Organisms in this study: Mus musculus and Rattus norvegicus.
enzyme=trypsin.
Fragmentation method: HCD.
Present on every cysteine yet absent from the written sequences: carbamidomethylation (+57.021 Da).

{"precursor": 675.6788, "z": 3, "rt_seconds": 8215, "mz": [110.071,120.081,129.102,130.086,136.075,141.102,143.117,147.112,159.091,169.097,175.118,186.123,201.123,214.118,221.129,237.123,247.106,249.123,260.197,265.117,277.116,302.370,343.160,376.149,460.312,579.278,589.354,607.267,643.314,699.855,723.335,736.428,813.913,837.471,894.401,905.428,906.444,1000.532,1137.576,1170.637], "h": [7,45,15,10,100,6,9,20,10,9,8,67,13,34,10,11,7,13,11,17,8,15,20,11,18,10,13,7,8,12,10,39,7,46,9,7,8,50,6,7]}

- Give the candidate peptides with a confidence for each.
  NVEYTFTGIYTFESLIK
Confidence: confident, 99%
Other contenders: n/a

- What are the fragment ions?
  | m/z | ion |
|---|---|
| 120.081 | imm(F) |
| 129.102 | y1-H2O |
| 130.086 | y1-NH3 |
| 136.075 | imm(Y) |
| 147.112 | y1 |
| 186.123 | a2 |
| 201.123 | int. SL |
| 214.118 | b2 |
| 221.129 | int. TF-CO |
| 237.123 | int. YT-CO |
| 247.106 | int. YT-H2O |
| 249.123 | int. TF |
| 260.197 | y2 |
| 265.117 | int. YT |
| 277.116 | int. FE |
| 343.160 | b3 |
| 460.312 | y4 |
| 579.278 | a5 |
| 589.354 | y5 |
| 607.267 | b5 |
| 736.428 | y6 |
| 837.471 | y7 |
| 894.401 | b8-H2O |
| 1000.532 | y8 |
| 1170.637 | y10 |

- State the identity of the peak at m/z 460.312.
  Identity of m/z 460.312: y4 - the last 4 residues (SLIK), charge 1+.

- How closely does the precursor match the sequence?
  Error +0.2 ppm vs. calculated m/z 675.6787.